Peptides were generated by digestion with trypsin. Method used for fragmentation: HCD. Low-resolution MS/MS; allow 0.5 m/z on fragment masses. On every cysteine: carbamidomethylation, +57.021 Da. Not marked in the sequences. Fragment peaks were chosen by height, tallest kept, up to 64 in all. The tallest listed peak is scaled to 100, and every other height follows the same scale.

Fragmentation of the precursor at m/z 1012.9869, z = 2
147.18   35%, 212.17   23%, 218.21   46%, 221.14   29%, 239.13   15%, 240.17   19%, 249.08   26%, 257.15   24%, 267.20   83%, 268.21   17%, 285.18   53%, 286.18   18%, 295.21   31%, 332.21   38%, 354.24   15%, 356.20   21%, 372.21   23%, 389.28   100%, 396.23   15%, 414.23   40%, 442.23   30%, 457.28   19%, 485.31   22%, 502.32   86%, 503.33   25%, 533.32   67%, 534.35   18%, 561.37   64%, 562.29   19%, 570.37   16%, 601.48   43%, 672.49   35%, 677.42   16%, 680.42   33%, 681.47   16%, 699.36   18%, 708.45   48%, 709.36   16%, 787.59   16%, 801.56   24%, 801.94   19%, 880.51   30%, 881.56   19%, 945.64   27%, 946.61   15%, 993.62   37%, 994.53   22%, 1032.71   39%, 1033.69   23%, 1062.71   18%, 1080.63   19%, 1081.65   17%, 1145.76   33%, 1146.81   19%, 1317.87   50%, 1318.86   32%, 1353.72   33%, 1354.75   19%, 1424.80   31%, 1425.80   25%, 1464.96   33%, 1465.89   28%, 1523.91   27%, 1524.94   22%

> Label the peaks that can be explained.
147.18 y1, 218.21 y2, 267.20 a2, 295.21 b2, 332.21 y3, 372.21 y4-NH3, 389.28 y4, 396.23 a3, 485.31 y5-NH3, 502.32 y5, 503.33 y5 isotope, 561.37 b4, 562.29 b4 isotope, 601.48 y6, 672.49 y7, 677.42 b12²⁺, 680.42 a5, 708.45 b5, 709.36 b5 isotope, 787.59 y8, 801.56 y16²⁺, 880.51 b7, 881.56 b7 isotope, 945.64 y10, 946.61 y10 isotope, 993.62 b8, 994.53 b8 isotope, 1032.71 y11, 1033.69 y11 isotope, 1062.71 b9-H2O, 1080.63 b9, 1145.76 y12, 1146.81 y12 isotope, 1317.87 y14, 1318.86 y14 isotope, 1353.72 b12, 1354.75 b12 isotope, 1424.80 b13, 1425.80 b13 isotope, 1464.96 y15, 1465.89 y15 isotope, 1523.91 b14, 1524.94 b14 isotope

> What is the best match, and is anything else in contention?
FFEHFGDLSSADAVLGNAK - 0.99

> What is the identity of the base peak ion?
The signal at m/z 389.28 is annotated y4: the last 4 residues (GNAK), charge 1+.